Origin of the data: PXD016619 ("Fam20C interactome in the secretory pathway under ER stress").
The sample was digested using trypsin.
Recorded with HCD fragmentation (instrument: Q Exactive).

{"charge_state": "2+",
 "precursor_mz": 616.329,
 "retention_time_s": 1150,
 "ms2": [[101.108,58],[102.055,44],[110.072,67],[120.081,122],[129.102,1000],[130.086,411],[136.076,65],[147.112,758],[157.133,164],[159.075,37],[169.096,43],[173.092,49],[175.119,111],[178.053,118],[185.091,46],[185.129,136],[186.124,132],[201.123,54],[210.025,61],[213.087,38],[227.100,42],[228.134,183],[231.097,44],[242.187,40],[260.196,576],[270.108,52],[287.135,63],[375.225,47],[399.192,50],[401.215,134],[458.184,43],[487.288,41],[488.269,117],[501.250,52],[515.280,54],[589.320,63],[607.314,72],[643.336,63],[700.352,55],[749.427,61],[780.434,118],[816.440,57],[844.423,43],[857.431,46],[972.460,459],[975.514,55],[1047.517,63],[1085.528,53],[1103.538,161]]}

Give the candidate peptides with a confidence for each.
KGTEVQVDDIK, secure

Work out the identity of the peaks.
y1 (147.112) | y2 (260.196) | y3 (375.225) | y5 (589.320) | y7 (816.440) | y10 (1103.538) | b2 (186.124) | b5 (515.280) | b6 (643.336) | b8 (857.431) | b9 (972.460) | b10 (1085.528) | y1-H2O (129.102) | y1-NH3 (130.086) | y2-H2O (242.187) | y6-NH3 (700.352) | b2-NH3 (169.096) | b4-NH3 (399.192) | a1 (101.108) | a5 (487.288) | prec-H2O 2+ (607.314) | internal GT (159.075) | internal TE-H2O (213.087) | internal VQ (228.134) | internal TE (231.097) | internal QVDD (458.184) | imm(E) (102.055)

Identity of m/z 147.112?
The ion y1 accounts for m/z 147.112: the last residue (K), charge 1+.

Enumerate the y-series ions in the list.
y1, y2, y3, y5, y7 and y10.

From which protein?
RuvB-like 2 (RUVBL2, Q9Y230), residues 417 to 427.

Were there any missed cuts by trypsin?
1, after K1.